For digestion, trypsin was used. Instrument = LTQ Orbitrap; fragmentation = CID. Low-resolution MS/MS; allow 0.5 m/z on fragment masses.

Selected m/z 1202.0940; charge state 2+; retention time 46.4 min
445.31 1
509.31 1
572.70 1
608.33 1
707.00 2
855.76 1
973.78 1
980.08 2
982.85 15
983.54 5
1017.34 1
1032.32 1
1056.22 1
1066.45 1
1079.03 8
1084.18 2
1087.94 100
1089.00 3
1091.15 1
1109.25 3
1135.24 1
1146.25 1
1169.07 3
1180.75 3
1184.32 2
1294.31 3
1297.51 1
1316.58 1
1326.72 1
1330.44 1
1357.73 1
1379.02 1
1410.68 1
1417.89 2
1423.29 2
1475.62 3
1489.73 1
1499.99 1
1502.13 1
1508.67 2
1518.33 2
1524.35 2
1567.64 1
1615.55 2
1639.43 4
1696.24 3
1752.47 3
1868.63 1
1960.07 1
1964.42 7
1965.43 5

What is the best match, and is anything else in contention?
DIPLPDLDTENAEC(cam)IVYAAGVK
P(correct): 0.99

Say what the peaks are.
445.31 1 ?
509.31 1 ?
572.70 1 ?
608.33 1 ?
707.00 2 ?
855.76 1 ?
973.78 1 ?
980.08 2 ?
982.85 15 y18²⁺
983.54 5 ?
1017.34 1 ?
1032.32 1 ?
1056.22 1 ?
1066.45 1 ?
1079.03 8 ?
1084.18 2 ?
1087.94 100 y20²⁺
1089.00 3 ?
1091.15 1 ?
1109.25 3 ?
1135.24 1 ?
1146.25 1 ?
1169.07 3 ?
1180.75 3 ?
1184.32 2 ?
1294.31 3 ?
1297.51 1 ?
1316.58 1 ?
1326.72 1 ?
1330.44 1 ?
1357.73 1 ?
1379.02 1 ?
1410.68 1 ?
1417.89 2 ?
1423.29 2 ?
1475.62 3 ?
1489.73 1 ?
1499.99 1 ?
1502.13 1 ?
1508.67 2 ?
1518.33 2 ?
1524.35 2 ?
1567.64 1 ?
1615.55 2 ?
1639.43 4 y15
1696.24 3 ?
1752.47 3 y16
1868.63 1 ?
1960.07 1 ?
1964.42 7 ?
1965.43 5 ?

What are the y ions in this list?
y15, y16, y18 and y20.